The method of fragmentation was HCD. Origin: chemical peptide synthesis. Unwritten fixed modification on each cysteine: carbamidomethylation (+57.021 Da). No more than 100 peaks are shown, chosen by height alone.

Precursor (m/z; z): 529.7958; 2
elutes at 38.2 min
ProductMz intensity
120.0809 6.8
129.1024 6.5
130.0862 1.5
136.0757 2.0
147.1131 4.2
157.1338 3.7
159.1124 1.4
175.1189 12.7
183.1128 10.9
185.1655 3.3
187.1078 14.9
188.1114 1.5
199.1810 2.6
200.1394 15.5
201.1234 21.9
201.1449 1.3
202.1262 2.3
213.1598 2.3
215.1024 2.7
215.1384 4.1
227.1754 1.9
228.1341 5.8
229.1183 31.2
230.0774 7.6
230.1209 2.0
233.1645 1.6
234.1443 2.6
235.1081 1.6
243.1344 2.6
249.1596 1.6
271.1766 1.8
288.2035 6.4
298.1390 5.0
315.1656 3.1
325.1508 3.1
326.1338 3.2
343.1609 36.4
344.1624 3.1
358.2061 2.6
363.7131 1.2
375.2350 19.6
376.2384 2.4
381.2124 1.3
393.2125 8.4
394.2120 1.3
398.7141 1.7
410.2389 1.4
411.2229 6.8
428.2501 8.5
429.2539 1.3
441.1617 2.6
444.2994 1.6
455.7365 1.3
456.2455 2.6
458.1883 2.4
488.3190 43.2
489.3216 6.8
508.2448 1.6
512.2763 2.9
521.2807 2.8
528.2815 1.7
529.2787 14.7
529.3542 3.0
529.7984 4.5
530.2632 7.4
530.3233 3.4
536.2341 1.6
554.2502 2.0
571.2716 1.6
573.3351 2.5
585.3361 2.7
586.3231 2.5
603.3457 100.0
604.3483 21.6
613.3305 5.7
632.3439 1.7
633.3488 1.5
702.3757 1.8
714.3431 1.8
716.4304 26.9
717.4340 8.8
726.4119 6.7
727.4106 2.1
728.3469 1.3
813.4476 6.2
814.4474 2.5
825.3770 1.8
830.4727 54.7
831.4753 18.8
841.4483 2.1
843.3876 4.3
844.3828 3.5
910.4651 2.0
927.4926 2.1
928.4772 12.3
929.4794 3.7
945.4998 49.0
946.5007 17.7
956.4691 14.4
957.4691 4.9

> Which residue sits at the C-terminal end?
Arginine (R)

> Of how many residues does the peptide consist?
9 amino acid residues.

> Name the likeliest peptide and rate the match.
#1 LDNIDLSLR: 99%

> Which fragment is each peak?
y(1) +R	175.1189
y(2) +L	288.2035
y(3) +S	375.2350
y(4) +L	488.3190
y(5) +D	603.3457
y(6) +I	716.4304
y(7) +N	830.4727
y(8) +D	945.4998
b(2) +LD	229.1183
b(3) +N	343.1609
b(4) +I	456.2455
b(5) +D	571.2716
y(2)-NH3	271.1766
y(3)-NH3	358.2061
y(5)-H2O	585.3361
y(5)-NH3	586.3231
y(7)-NH3	813.4476
y(8)-H2O	927.4926
y(8)-NH3	928.4772
b(3)-H2O	325.1508
b(3)-NH3	326.1338
b(5)-NH3	554.2502
a(2)	201.1234
a(3)	315.1656
a(4)	428.2501
p-NH3^2	521.2807
p^2	529.7984
internal-NI-CO	200.1394
internal-NI	228.1341
internal-DN	230.0774
internal-DNID	458.1883
internal-NI-CO+i	201.1449
a(2)+i	202.1262
b(2)+i	230.1209
b(3)+i	344.1624
y(3)+i	376.2384
a(4)+i	429.2539
y(4)+i	489.3216
y(5)+i	604.3483
y(6)+i	717.4340
y(7)-NH3+i	814.4474
y(7)+i	831.4753
y(8)-NH3+i	929.4794
y(8)+i	946.5007

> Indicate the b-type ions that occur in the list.
b2, b3, b4 and b5.

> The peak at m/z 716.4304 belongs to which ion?
m/z 716.4304 corresponds to y(6), i.e. the last 6 residues (IDLSLR), charge 1+.

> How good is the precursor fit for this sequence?
Theoretical m/z = 529.7957, thus error = +0.3 ppm.